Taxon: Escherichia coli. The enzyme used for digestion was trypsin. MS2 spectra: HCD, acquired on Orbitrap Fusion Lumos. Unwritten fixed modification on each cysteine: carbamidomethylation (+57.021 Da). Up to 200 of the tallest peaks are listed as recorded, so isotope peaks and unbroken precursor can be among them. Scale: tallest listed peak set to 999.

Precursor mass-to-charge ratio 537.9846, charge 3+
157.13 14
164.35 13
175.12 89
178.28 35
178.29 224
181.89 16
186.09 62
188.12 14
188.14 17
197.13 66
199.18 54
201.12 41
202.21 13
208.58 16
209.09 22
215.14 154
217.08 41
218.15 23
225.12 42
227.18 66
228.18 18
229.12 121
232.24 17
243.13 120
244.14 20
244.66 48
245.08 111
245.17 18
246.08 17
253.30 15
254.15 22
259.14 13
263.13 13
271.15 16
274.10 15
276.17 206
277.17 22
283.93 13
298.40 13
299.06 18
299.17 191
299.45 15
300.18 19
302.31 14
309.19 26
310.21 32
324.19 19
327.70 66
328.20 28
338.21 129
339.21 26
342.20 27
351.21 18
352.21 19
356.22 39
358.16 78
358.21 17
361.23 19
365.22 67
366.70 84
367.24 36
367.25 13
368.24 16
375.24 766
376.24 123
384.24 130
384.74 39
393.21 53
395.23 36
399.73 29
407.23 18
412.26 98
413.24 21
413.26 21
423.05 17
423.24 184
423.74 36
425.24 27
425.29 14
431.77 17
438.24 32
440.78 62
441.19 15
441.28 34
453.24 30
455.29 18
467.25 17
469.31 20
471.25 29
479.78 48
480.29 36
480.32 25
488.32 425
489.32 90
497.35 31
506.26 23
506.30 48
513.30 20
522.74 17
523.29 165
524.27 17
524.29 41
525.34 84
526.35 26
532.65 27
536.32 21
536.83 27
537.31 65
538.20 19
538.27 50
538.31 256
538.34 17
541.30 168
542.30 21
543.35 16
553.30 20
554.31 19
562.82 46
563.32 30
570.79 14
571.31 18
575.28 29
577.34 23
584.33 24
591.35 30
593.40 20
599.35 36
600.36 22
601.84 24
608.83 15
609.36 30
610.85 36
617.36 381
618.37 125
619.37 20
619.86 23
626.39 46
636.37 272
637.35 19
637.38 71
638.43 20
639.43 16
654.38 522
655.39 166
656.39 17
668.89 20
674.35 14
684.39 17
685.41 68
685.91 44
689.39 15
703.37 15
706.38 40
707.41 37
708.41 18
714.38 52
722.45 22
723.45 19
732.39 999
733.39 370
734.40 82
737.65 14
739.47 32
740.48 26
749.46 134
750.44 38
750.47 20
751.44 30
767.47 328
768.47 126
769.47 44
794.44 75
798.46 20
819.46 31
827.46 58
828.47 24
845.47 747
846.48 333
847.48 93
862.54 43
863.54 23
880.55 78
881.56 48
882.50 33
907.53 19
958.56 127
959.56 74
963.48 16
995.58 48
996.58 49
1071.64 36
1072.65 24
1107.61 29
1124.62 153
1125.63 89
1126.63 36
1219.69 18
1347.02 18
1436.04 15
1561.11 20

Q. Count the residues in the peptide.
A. 14 residues long.

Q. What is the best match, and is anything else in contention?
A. ELLGQLLLDEIVTR, probability 99%

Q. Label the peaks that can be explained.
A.
- y1, 175.12
- internal GQ, 186.09
- y3++, 188.12
- internal LL-CO, 199.18
- internal VT, 201.12
- a2, 215.14
- internal DE-CO, 217.08
- b2-H2O, 225.12
- internal LL, 227.18
- internal LL isotope, 228.18
- internal LD, 229.12
- b2, 243.13
- b2 isotope, 244.14
- y4++, 244.66
- internal DE, 245.08
- y4++ isotope, 245.17
- internal DE isotope, 246.08
- y2-NH3, 259.14
- y2, 276.17
- y2 isotope, 277.17
- internal LGQ, 299.17
- internal LGQ isotope, 300.18
- y5++, 309.19
- b3-H2O, 338.21
- b3-H2O isotope, 339.21
- internal LLD, 342.20
- b3, 356.22
- internal LDE, 358.16
- y3-NH3, 358.21
- y6++, 366.70
- y3, 375.24
- y3 isotope, 376.24
- b4-H2O, 395.23
- internal LLGQ, 412.26
- b4, 413.24
- internal LLGQ isotope, 413.26
- y7++, 423.24
- y7++ isotope, 423.74
- internal LLLD, 455.29
- internal LLDE, 471.25
- y8++, 479.78
- y8++ isotope, 480.29
- y4, 488.32
- y4 isotope, 489.32
- a5, 513.30
- b5-H2O, 523.29
- b5-NH3, 524.27
- b5-H2O isotope, 524.29
- y9++, 536.32
- y9++ isotope, 536.83
- b5, 541.30
- b5 isotope, 542.30
- y10-H2O++, 591.35
- y5-H2O, 599.35
- y5-H2O isotope, 600.36
- y5, 617.36
- y5 isotope, 618.37
- y5 2nd isotope, 619.37
- y11-H2O++, 619.86
- a6, 626.39
- b6-H2O, 636.37
- b6-NH3, 637.35
- b6-H2O isotope, 637.38
- b6, 654.38
- b6 isotope, 655.39
- b6 2nd isotope, 656.39
- y12++, 685.41
- y12++ isotope, 685.91
- y6-H2O, 714.38
- y6, 732.39
- y6 isotope, 733.39
- y6 2nd isotope, 734.40
- a7, 739.47
- a7 isotope, 740.48
- b7-H2O, 749.46
- b7-NH3, 750.44
- b7-H2O isotope, 750.47
- b7-NH3 isotope, 751.44
- b7, 767.47
- b7 isotope, 768.47
- b7 2nd isotope, 769.47
- y7-H2O, 827.46
- y7-H2O isotope, 828.47
- y7, 845.47
- y7 isotope, 846.48
- y7 2nd isotope, 847.48
- b8-H2O, 862.54
- b8-H2O isotope, 863.54
- b8, 880.55
- b8 isotope, 881.56
- y8, 958.56
- y8 isotope, 959.56
- b9, 995.58
- b9 isotope, 996.58
- y9, 1071.64
- y9 isotope, 1072.65
- b10, 1124.62
- b10 isotope, 1125.63
- b10 2nd isotope, 1126.63
- b11-H2O, 1219.69

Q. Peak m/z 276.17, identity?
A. At m/z 276.17 the ion is y2, which denotes the last 2 residues (TR), charge 1+.

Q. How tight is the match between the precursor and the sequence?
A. Theory gives m/z 537.9821; the error is then +4.7 ppm.